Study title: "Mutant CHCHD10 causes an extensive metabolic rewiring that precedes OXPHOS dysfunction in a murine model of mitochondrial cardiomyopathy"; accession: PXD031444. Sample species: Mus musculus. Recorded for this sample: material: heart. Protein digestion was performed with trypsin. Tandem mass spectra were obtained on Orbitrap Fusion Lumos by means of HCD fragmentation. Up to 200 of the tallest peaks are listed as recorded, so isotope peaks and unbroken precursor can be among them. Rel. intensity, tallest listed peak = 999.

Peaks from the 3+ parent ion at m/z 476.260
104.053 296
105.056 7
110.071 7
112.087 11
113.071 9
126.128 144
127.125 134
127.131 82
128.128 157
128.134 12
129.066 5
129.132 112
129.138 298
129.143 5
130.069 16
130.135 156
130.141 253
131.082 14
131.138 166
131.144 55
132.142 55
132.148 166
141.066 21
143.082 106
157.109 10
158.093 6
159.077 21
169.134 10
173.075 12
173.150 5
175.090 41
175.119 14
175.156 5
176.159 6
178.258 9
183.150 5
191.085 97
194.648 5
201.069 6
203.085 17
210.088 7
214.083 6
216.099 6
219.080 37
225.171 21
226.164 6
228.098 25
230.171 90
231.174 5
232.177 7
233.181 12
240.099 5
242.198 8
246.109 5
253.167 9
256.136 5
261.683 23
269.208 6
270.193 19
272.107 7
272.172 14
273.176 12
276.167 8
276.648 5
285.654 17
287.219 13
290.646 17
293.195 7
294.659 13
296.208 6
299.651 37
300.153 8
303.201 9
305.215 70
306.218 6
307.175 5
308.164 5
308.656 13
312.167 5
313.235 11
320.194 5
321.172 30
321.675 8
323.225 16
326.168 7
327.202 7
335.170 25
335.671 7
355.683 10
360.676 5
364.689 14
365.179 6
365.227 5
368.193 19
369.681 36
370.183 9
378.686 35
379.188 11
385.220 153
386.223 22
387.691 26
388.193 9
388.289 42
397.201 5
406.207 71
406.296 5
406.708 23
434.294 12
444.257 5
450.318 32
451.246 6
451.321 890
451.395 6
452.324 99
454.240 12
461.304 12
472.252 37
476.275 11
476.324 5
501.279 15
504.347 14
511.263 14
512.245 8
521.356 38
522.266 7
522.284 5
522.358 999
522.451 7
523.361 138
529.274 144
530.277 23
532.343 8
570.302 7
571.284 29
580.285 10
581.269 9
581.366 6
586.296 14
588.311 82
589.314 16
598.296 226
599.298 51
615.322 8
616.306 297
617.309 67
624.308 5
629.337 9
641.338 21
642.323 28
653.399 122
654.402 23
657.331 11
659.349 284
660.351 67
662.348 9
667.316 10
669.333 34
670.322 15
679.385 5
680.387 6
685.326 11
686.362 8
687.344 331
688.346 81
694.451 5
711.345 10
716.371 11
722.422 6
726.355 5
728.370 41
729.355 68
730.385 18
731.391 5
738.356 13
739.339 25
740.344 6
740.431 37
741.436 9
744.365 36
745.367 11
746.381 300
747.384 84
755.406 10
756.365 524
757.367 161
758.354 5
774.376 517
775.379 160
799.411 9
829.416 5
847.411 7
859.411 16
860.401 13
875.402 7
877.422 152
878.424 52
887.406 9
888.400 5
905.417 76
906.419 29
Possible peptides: {"RLDSGSASMAK[+304.2071]": "confident, 99%"}
Theoretical neutral mass: 1425.7571 Da; Explained intensity: 86%; Bonds covered: 9 of 10; Protein: Long-chain specific acyl-CoA dehydrogenase, mitochondrial (Acadl, P51174); Position in protein: 359-369; Taxon: Mus musculus
Peak identities: 104.053 [imm. M], 105.056 [imm. M isotope], 112.087 [imm. R-NH3], 126.128 [tag reporter], 127.125 [tag reporter], 127.131 [tag reporter], 128.128 [tag reporter], 128.134 [tag reporter], 129.132 [tag reporter], 129.138 [tag reporter], 129.143 [tag reporter], 130.135 [tag reporter], 130.141 [tag reporter], 131.082 [internal SA-CO], 131.138 [tag reporter], 131.144 [tag reporter], 132.142 [tag reporter], 132.148 [tag reporter], 141.066 [internal SA-H2O], 159.077 [internal SA], 175.090 [internal MA-CO], 191.085 [internal SM-CO], 201.069 [internal SM-H2O], 203.085 [internal MA], 216.099 [internal GSA], 219.080 [internal SM], 226.164 [y1^2], 228.098 [internal SAS-H2O], 242.198 [a2], 246.109 [internal SAS], 253.167 [b2-NH3], 256.136 [b5-H2O^2], 261.683 [y2^2], 270.193 [b2], 299.651 [b6-H2O^2], 300.153 [b6-H2O^2 isotope], 305.215 [cleaved tag], 306.218 [cleaved tag isotope], 308.656 [b6^2], 327.202 [y3^2], 335.170 [b7-H2O^2], 335.671 [b7-H2O^2 isotope], 368.193 [b3-NH3], 378.686 [b8-H2O^2], 379.188 [b8-H2O^2 isotope], 385.220 [b3], 386.223 [b3 isotope], 387.691 [b8^2], 388.193 [b8^2 isotope], 434.294 [y1-NH3], 444.257 [a4], 451.321 [y1], 452.324 [y1 isotope], 454.240 [b4-H2O], 472.252 [b4], 501.279 [a5], 504.347 [y2-H2O], 511.263 [b5-H2O], 512.245 [b5-NH3], 522.358 [y2], 523.361 [y2 isotope], 529.274 [b5], 530.277 [b5 isotope], 588.311 [a6], 589.314 [a6 isotope], 598.296 [b6-H2O], 599.298 [b6-H2O isotope], 616.306 [b6], 617.309 [b6 isotope], 653.399 [y3], 654.402 [y3 isotope], 659.349 [a7], 660.351 [a7 isotope], 669.333 [b7-H2O], 670.322 [b7-NH3], 687.344 [b7], 688.346 [b7 isotope], 722.422 [y4-H2O], 740.431 [y4], 741.436 [y4 isotope], 746.381 [a8], 747.384 [a8 isotope], 756.365 [b8-H2O], 757.367 [b8-H2O isotope], 774.376 [b8], 775.379 [b8 isotope], 877.422 [a9], 878.424 [a9 isotope], 887.406 [b9-H2O], 905.417 [b9], 906.419 [b9 isotope]